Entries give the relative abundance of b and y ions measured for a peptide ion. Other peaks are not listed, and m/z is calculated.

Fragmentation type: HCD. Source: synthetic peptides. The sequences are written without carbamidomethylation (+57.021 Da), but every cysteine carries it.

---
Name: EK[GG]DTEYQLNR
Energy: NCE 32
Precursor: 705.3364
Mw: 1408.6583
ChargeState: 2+
mzs: [175.119,289.162,372.188,402.246,487.215,530.305,640.815,693.368,717.305,822.410,923.458,1038.485]
intensities: [12.00,23.00,9.00,27.00,4.00,33.01,4.00,56.98,3.00,32.01,52.98,100.00]
label: ["y1","y2","b2","y3","b3","y4","y9++","y5","b5","y6","y7","y8"]

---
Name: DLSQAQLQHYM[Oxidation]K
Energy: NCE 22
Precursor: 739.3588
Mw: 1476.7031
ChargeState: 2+
mzs: [457.212,594.270,625.303,681.845,722.329,835.413,963.472,1034.509]
intensities: [33.33,66.65,100.00,33.33,33.33,33.33,33.33,33.33]
label: ["y3","y4","y10++","y11++","y5","y6","y7","y8"]

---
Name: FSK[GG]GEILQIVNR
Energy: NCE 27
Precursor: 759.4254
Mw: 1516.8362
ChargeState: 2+
mzs: [175.119,235.108,289.162,388.230,477.246,501.314,534.267,629.373,642.375,663.310,685.891,742.457,776.394,855.541,889.478,984.584,1017.536,1041.605,1130.620]
intensities: [25.00,10.00,52.00,68.02,54.98,50.98,10.00,62.99,28.00,20.00,9.00,79.00,23.00,43.99,15.00,26.00,9.00,100.00,9.00]
label: ["y1","b2","y2","y3","b3","y4","b4","y5","y10++","b5","y11++","y6","b6","y7","b7","y8","b8","y9","b9"]

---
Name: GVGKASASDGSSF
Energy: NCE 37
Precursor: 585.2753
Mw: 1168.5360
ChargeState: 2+
mzs: [157.097,166.086,214.119,253.118,340.150,342.214,387.193,413.251,415.704,459.220,500.283,571.320,658.352,773.379,830.400,917.432,1004.464,1013.453]
intensities: [18.99,100.00,2.00,81.98,2.00,5.00,2.00,16.00,2.00,1.00,10.00,11.00,8.00,8.00,12.00,7.00,2.00,6.00]
label: ["b2","y1","b3","y2","y3","b4","b9++","b5","b10++","b11++","b6","b7","b8","b9","b10","b11","b12","y11"]

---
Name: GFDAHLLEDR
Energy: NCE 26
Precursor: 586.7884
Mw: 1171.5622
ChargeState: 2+
mzs: [175.119,205.097,290.146,320.124,391.161,391.711,419.188,427.230,484.743,528.220,532.273,558.278,641.304,645.357,754.388,782.416,853.453,883.431,968.480,998.458]
intensities: [34.01,15.00,41.99,50.00,10.00,56.01,23.00,64.01,60.99,48.00,77.00,13.00,46.00,100.00,17.00,66.99,16.00,21.00,29.00,18.99]
label: ["y1","b2","y2","b3","b4","y6++","y3","y7++","y8++","b5","y4","y9++","b6","y5","b7","y6","y7","b8","y8","b9"]

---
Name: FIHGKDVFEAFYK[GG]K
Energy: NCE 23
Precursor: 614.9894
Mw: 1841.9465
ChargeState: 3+
mzs: [147.113,261.160,350.195,385.713,389.251,398.219,399.219,450.235,472.753,523.769,537.274,552.314,572.793,573.303,646.327,698.362,699.382,723.375,727.859,770.420,791.904,797.430,848.928,899.462,944.499,1046.531,1073.542,1144.579,1145.599]
intensities: [6.98,17.45,8.14,10.47,12.79,22.09,8.14,6.98,37.22,18.61,67.46,51.16,67.46,37.22,36.06,3.49,70.93,46.51,8.14,75.58,100.00,15.12,11.63,36.06,13.96,9.31,8.14,5.81,3.49]
label: ["y1","b2","y4++","y5++","y2","b3","b7++","y6++","b8++","y7++","b9++","y3","b10++","y8++","b11++","b6","y4","y11++","b12++","y5","y12++","b7","b13++","y6","b8","y7","b9","b10","y8"]

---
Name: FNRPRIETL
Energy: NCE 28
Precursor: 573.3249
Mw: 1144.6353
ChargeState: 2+
mzs: [132.102,233.150,262.119,336.190,362.192,392.732,418.220,442.769,457.254,507.778,515.273,631.377,671.374,728.430]
intensities: [18.99,45.00,16.00,24.00,3.00,7.00,52.98,13.00,96.00,31.01,2.00,2.00,4.00,100.00]
label: ["y1","y2","b2","b5++","y3","b6++","b3","y7++","b7++","b8++","b4","y5","b5","y6"]

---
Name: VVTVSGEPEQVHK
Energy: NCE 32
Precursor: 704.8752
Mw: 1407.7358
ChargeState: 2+
mzs: [147.113,199.144,284.172,300.192,383.240,399.260,505.749,511.299,555.283,605.807,655.341,737.394,866.437,923.458,1010.490,1109.559,1210.606]
intensities: [4.00,47.00,23.00,35.01,8.00,3.00,11.00,6.00,11.00,8.00,3.00,72.02,5.00,41.99,100.00,23.00,45.00]
label: ["y1","b2","y2","b3","y3","b4","y9++","y4","y10++","y11++","y12++","y6","y7","y8","y9","y10","y11"]